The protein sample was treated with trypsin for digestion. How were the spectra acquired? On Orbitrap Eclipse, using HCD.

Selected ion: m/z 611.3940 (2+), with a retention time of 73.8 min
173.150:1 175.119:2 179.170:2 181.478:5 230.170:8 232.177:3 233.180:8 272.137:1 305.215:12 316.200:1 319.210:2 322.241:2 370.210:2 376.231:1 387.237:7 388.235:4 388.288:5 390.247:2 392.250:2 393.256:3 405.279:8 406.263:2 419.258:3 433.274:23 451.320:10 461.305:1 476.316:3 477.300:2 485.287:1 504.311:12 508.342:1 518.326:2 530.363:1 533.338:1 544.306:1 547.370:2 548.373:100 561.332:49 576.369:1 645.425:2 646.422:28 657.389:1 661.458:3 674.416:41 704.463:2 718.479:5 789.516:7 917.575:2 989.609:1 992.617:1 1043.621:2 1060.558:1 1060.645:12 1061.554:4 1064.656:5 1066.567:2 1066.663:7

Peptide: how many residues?
The peptide is 7 residues long.

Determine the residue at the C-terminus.
Lysine, i.e. K.

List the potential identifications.
[+304.2071]-GAAGLPK[+304.2071] (firm)

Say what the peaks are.
451.32 y1 | 548.37 y2 | 661.46 y3 | 718.48 y4 | 789.52 y5 | 433.27 b2 | 504.31 b3 | 561.33 b4 | 674.42 b5 | 530.36 y2-H2O | 405.28 a2 | 476.32 a3 | 533.34 a4 | 646.42 a5 | 305.22 tag ion

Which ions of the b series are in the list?
b2, b3, b4 and b5.

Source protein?
Homeobox protein unc-4 homolog (UNCX, A6NJT0, Homo sapiens), residues 322 to 328.